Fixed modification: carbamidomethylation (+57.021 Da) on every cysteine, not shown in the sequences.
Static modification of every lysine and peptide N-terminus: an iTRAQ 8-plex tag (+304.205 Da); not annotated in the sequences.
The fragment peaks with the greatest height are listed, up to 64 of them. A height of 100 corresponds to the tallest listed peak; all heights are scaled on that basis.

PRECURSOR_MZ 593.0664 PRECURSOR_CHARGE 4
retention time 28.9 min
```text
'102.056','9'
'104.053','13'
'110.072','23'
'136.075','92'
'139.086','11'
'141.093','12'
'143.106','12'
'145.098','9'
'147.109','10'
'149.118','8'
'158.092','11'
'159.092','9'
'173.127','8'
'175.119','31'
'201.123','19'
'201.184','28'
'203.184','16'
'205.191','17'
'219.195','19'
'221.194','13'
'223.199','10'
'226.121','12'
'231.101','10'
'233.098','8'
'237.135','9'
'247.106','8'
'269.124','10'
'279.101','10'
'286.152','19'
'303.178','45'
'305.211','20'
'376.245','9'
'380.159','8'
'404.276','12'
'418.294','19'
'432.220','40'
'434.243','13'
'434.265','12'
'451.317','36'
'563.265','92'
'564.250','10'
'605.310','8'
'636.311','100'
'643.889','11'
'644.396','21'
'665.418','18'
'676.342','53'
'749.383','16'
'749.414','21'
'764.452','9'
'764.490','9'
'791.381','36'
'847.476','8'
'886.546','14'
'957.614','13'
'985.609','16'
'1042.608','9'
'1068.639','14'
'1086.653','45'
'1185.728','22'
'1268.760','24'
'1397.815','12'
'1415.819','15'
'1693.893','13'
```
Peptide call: LSRPQVTVTEYDIMEQR
Probability correct: 0.99
Other contenders: n/a
Elemental formula: C95[13C]7H169N28[15N]O33S
Error: +0.1 ppm
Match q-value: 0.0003
Stretches of unproven order: S2-Q5
Ions assigned:
mz,ion
175.119,y1
303.178,y2
432.220,y3
563.265,y4
676.342,y5
791.381,y6
418.294,b1
886.546,b5
985.609,b6
1086.653,b7
1185.728,b8
643.889,b9++
1415.819,b10
1693.893,b12
158.092,y1-NH3
286.152,y2-NH3
644.396,b3-NH3
1068.639,b7-H2O
1268.760,b9-H2O
1397.815,b10-H2O
957.614,a6
173.127,int VT-CO
201.123,int VT
226.121,int PQ
102.056,immonium E
104.053,immonium M
136.075,immonium Y
305.211,whole tag

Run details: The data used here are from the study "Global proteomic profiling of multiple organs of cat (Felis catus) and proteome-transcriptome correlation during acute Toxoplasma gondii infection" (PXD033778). Sample species: Felis catus. Protein cleavage by trypsin. The measurements were made on TripleTOF 5600.